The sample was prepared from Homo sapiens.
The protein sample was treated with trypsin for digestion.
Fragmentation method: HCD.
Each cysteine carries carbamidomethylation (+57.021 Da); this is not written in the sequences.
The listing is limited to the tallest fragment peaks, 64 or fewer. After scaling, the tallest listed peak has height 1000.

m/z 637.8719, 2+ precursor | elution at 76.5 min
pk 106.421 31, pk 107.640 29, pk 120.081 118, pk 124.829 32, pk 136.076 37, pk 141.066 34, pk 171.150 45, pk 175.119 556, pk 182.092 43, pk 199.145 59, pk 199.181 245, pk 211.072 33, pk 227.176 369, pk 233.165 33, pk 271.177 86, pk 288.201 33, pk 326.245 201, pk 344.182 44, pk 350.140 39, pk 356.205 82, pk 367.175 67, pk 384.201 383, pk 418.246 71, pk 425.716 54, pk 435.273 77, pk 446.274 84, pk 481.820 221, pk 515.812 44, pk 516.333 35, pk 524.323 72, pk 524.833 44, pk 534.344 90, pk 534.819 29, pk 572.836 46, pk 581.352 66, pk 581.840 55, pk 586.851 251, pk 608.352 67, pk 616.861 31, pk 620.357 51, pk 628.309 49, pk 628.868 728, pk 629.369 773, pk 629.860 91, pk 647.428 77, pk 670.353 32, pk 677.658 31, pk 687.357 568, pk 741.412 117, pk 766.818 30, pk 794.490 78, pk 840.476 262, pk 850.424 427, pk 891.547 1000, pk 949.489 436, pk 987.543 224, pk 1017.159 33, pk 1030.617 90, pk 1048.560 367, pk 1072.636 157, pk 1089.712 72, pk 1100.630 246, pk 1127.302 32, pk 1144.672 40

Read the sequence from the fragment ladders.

Converting the precursor at m/z 637.8719 (2+) to neutral mass gives 1273.729 Da.

With water plus a proton (19.018) as the starting point, the y ladder from the C-terminus reads:
y1 175.119: +156.101 = R
y2 288.201: +113.082 = L/I
y3 435.273: +147.072 = F
y4 534.344: +99.071 = V
y5 647.428: +113.084 = L/I
y6 794.490: +147.062 = F
y7 891.547: +97.057 = P
Taking the last y ion from MH+ leaves 383.19 = residues left unassigned

b ions read from the N-terminal end; the starting point is a proton (1.007):
b(n) 384.201: +383.194 = residues left unassigned
b(n) 628.309: +244.108 = a mass that would fit F + P, or L/I + M, or M(+15.99) + P
b(n) 741.412: +113.103 = L/I
b(n) 840.476: +99.064 = V
b(n) 987.543: +147.067 = F
b(n) 1100.630: +113.087 = L/I
Last b ion to MH+ minus water: 156.10 = R

Partial sequence: [gap 383.194]PFLVFLR. Any L could be I.

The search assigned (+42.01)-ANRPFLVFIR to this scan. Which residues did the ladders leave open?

(+42.01)-ANR weighs 383.192, for the gap of 383.194.
The peptide's calculated mass is 1273.730 Da.

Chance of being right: 99%
Peak assignments: 175.119 (y1) | 288.201 (y2) | 435.273 (y3) | 534.344 (y4) | 647.428 (y5) | 794.490 (y6) | 891.547 (y7) | 446.274 (y7^2+) | 524.323 (y8^2+) | 581.352 (y9^2+) | 384.201 (b3) | 628.309 (b5) | 741.412 (b6) | 840.476 (b7) | 987.543 (b8) | 1100.630 (b9) | 271.177 (y2-NH3) | 418.246 (y3-NH3) | 516.333 (y4-H2O) | 1030.617 (y8-NH3) | 515.812 (y8-NH3^2+) | 1144.672 (y9-NH3) | 572.836 (y9-NH3^2+) | 211.072 (b2-NH3) | 367.175 (b3-NH3) | 356.205 (a3) | 1072.636 (a9) | 628.868 (prec-H2O^2+) | 629.369 (prec-NH3^2+) | 120.081 (F immonium)